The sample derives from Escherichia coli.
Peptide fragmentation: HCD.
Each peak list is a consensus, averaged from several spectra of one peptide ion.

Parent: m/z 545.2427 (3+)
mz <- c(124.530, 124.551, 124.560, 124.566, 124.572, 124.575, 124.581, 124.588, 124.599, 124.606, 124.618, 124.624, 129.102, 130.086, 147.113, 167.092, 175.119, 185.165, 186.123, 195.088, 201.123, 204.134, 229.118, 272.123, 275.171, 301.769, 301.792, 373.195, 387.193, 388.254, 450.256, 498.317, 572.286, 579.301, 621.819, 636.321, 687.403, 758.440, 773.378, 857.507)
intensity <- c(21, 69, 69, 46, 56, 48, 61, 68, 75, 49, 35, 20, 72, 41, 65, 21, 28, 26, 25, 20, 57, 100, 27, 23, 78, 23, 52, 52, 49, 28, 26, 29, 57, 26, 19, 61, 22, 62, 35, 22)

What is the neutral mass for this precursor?
Using (m/z − 1.00728) × 3, the mass is 1632.706 Da.

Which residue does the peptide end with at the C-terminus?
K, that is, lysine.

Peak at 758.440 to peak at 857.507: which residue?
Measured gap 99.067 versus residue mass 99.068: a match to valine (V).

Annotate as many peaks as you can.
[(147.113, "y1"), (204.134, "y2"), (275.171, "y3"), (388.254, "y4"), (687.403, "y7"), (758.440, "y8"), (857.507, "y9"), (130.086, "y1-NH3"), (186.123, "y2-H2O"), (129.102, "a2"), (272.123, "int AAE")]

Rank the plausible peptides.
* GVH(ph)EGH(ph)VAAEVIAGK (confident)

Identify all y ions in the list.
y1, y2, y3, y4, y7, y8 and y9.